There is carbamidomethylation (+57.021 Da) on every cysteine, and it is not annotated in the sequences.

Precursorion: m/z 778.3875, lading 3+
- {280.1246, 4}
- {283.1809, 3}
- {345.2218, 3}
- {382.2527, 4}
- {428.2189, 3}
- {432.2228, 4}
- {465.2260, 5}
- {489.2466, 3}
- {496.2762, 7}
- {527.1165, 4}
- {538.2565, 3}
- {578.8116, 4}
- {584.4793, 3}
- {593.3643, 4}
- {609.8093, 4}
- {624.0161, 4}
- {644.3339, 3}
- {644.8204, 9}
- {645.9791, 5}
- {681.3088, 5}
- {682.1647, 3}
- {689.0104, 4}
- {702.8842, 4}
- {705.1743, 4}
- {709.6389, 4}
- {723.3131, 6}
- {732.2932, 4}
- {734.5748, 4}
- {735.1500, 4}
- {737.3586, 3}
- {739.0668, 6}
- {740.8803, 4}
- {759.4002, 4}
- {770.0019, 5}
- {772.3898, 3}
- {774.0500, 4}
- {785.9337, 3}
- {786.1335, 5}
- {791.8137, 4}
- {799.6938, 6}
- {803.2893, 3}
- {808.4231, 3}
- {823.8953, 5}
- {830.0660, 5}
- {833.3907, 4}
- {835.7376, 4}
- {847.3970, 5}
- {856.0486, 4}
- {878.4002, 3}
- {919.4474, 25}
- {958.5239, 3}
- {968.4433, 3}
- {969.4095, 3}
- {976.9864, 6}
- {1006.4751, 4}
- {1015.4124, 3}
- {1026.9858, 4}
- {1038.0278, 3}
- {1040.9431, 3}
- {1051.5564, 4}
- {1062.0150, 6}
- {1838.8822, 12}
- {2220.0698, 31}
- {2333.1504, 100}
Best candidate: LPAVDPSRDHQADATALDDLGR
Estimated confidence: 90%
Mods: none
Chemical formula: C97H157N31O36
Theoretical neutral mass: 2332.1408 Da
Error: -0.0 ppm
Matched intensity: 46%
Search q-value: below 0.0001
Protein match: Na(+)/H(+) antiporter NhaA (nhaA, Q9AAZ2)
Species: Caulobacter vibrioides
Order taken from the database: A3-D5, P6-A12, D13-A14, A16-D19, L20-R22
Fragment annotation:
m/z 345.2218: y3
m/z 759.4002: y7
m/z 919.4474: y17++
m/z 1062.0150: y20++
m/z 2220.0698: y21
m/z 496.2762: b5
m/z 644.3339: b12++
m/z 737.3586: b14++
m/z 968.4433: y18-NH3++
m/z 772.3898: parent-H2O+++
m/z 2333.1504: parent

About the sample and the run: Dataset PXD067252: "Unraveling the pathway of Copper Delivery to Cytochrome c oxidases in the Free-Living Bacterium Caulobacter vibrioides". The analysed material came from Caulobacter vibrioides NA1000. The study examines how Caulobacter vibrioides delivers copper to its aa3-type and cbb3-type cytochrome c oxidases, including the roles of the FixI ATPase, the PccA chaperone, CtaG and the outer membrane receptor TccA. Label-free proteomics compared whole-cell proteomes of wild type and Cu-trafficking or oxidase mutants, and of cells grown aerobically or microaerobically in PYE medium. Protein digestion was performed with trypsin. Acquisition was done on timsTOF Pro.